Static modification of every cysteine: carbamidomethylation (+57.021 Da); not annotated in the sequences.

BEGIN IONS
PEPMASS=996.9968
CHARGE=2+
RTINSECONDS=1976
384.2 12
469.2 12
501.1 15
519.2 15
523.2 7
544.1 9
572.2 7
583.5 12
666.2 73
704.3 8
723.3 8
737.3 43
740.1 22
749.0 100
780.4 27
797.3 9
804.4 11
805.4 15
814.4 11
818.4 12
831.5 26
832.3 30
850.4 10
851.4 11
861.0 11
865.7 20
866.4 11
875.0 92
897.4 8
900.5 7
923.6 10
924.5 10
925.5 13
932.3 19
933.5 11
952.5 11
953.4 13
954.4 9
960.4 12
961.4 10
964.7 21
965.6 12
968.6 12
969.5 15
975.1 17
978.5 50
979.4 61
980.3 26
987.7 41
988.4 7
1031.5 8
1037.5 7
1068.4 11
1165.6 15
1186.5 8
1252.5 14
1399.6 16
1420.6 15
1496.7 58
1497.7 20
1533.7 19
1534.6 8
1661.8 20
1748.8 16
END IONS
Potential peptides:
1. YGYLPPPHPAQAQLQSPE, 0.99
Modified residues: none; Theoretical neutral mass: 1991.9741 Da; Cleavages seen: 10 of 17; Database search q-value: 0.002; Neutral mass: 1991.979 Da; Peptide ends: one end was not made by the enzyme; Stretches of unproven order: Y1-Y3, P6-H8, P9-A10, Q11-Q13
Ions assigned:
b3: 384.2
a4: 469.2
y14++: 749.0
y15++: 805.4
b15++: 831.5
b16++: 875.0
a8: 897.4
y8: 900.5
b17++: 923.6
b8: 925.5
y9-H2O: 953.4
parent-H2O++: 987.7
y10: 1068.4
y13: 1399.6
b13: 1420.6
y14: 1496.7
y14 iso1: 1497.7
b14: 1533.7
b14 iso1: 1534.6
b15: 1661.8
b16: 1748.8

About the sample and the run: Conditions of this sample: run type: standard; material: synthetic tryptic peptide pool. Measured on Orbitrap Fusion ETD (CID). Fragments were measured at unit resolution, so match them within 0.5 m/z. The peptides are synthetic standards.